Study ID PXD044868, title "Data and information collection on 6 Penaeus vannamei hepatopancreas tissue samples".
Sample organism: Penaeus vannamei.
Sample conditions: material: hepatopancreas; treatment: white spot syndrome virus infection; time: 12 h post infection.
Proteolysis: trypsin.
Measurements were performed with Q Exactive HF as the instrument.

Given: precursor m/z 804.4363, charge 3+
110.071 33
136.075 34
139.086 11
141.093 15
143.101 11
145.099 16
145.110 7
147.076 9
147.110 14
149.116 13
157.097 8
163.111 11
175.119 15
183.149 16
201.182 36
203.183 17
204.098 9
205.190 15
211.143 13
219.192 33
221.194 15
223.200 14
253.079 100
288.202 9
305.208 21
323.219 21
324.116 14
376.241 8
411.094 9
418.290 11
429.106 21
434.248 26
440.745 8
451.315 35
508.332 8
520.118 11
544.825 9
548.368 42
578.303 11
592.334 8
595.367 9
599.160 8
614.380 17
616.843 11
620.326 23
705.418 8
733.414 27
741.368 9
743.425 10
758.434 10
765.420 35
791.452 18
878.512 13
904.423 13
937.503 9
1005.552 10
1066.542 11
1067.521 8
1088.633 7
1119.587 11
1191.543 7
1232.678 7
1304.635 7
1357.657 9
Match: [iTRAQ8plex]-GTSLQVDNLIEGHEYK[iTRAQ8plex]
ID confidence: confident
Chemical formula: C92[13C]14H171N27[15N]2O34; Calculated mass: 2410.2954 Da; Precursor error: -3.4 ppm; Matched intensity: 20%; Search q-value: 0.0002; Stretches of unproven order: G1-Q5, V6-D7
Assignments:
110.071 33 Imm-H
136.075 34 Imm-Y
139.086 11 ?
141.093 15 ?
143.101 11 ?
145.099 16 ?
145.110 7 ?
147.076 9 ?
147.110 14 ?
149.116 13 ?
157.097 8 ?
163.111 11 ?
175.119 15 ?
183.149 16 ?
201.182 36 ?
203.183 17 ?
204.098 9 ?
205.190 15 ?
211.143 13 ?
219.192 33 ?
221.194 15 ?
223.200 14 ?
253.079 100 ?
288.202 9 ?
305.208 21 ?
323.219 21 ?
324.116 14 ?
376.241 8 ?
411.094 9 ?
418.290 11 ?
429.106 21 ?
434.248 26 ?
440.745 8 y4++
451.315 35 y1
508.332 8 ?
520.118 11 ?
544.825 9 ?
548.368 42 ?
578.303 11 ?
592.334 8 ?
595.367 9 ?
599.160 8 ?
614.380 17 y2
616.843 11 ?
620.326 23 ?
705.418 8 ?
733.414 27 ?
741.368 9 ?
743.425 10 y3
758.434 10 ?
765.420 35 ?
791.452 18 b5
878.512 13 ?
904.423 13 ?
937.503 9 y5
1005.552 10 b7
1066.542 11 y6
1067.521 8 ?
1088.633 7 ?
1119.587 11 b8
1191.543 7 ?
1232.678 7 b9
1304.635 7 ?
1357.657 9 ?